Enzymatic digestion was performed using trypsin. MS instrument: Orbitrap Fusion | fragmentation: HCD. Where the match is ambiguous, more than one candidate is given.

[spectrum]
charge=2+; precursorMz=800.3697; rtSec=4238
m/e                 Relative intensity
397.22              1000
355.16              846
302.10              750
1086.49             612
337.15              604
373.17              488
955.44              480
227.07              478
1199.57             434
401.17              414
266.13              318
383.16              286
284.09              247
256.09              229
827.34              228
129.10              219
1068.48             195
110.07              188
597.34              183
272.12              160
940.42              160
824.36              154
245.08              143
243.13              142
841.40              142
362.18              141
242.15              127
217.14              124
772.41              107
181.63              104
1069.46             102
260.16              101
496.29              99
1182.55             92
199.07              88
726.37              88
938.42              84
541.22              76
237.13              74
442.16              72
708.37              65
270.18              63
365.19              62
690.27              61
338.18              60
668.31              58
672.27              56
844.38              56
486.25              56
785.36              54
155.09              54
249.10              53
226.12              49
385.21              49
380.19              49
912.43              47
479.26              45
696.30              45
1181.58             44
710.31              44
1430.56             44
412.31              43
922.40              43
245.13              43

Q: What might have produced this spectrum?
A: EDGVIMNDETVHQL [99%]

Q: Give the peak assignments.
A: H immonium (110.07); internal IM-28 (217.14); b2-18 (227.07); internal VH (237.13); y2-18 (242.15); y2-17 (243.13); b2 (245.08); internal IM (245.13); y2 (260.16); internal HQ (266.13); internal GVI (270.18); internal DGV (272.12); b3-18 (284.09); b3 (302.10); internal TVH (338.18); internal VHQ (365.19); a4 (373.17); y3-17 (380.19); b4-18 (383.16); internal DGVI (385.21); y3 (397.22); b4 (401.17); y4-17 (479.26); y4 (496.29); y5 (597.34); y6-18 (708.37); y6 (726.37); y7 (841.40); y8-17 (938.42); y8 (955.44); y9-18 (1068.48); y9-17 (1069.46); y9 (1086.49); y10-17 (1182.55); y10 (1199.57)

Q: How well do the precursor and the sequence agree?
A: theoretical_mz=800.3696; error=+0.1 ppm.

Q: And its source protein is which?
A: Delta-aminolevulinic acid dehydratase 1, chloroplastic (HEMB1, Q9SFH9), residues 237 to 250 (other genes whose proteins hold it: 1).

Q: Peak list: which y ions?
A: y2, y3, y4, y5, y6, y7, y8, y9 and y10.